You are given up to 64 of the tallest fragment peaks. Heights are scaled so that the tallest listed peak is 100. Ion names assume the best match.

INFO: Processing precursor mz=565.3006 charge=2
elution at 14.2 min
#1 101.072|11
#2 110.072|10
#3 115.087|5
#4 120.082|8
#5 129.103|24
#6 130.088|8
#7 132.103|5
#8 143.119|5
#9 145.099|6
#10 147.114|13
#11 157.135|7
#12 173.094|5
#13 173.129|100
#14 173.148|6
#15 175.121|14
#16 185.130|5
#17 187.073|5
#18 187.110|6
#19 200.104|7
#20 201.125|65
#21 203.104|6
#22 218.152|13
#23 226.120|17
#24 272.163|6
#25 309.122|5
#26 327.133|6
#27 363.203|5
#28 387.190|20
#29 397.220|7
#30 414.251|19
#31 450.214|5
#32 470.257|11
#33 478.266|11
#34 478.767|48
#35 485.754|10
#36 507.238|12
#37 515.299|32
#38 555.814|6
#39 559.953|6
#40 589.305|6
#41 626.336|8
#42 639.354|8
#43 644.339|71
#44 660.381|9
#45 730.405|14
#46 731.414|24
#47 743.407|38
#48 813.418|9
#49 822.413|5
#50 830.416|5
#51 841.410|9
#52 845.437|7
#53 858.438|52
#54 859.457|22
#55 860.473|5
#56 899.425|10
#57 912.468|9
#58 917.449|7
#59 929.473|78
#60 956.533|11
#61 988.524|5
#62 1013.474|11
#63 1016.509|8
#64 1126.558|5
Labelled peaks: 173.13 -> a2 | 929.47 -> y9 | 644.34 -> y6 | 201.13 -> b2 | 858.44 -> y8 | 743.41 -> y7 | 515.30 -> y5 | 387.19 -> b4 | 414.25 -> y4 | 175.12 -> y1 | 841.41 -> y8-NH3 | 626.34 -> y6-H2O | 157.14 -> internal LA-CO | 397.22 -> y4-NH3 | 272.16 -> b3 | 363.20 -> y7-H2O++ | 185.13 -> internal LA | 187.07 -> internal AD
Plausible peptides:
* SLADVETPAAR (very high, 99%)
PTMs: none | Molecular formula: C47H80N14O18 | Calculated mass: 1128.5775 Da | Mass error: +8.1 ppm | Matched intensity: 54% | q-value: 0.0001 | Protein match: Flagellar protein FliL (DEACI_0264, A0A8S0WHW7) | Residues: 98-108

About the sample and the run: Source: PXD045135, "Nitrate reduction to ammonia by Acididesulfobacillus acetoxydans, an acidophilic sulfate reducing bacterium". Sample: Acididesulfobacillus acetoxydans. Conditions of this sample: strain: DSM 29876; material: cells; medium: anoxic basal medium with glycerol and yeast extract; time: mid-exponential phase; treatment: nitrate as electron acceptor (20 mM nitrate). The peptides come from proteins digested with trypsin. The mass spectrometer used was Orbitrap Exploris 480, with HCD as the fragmentation method.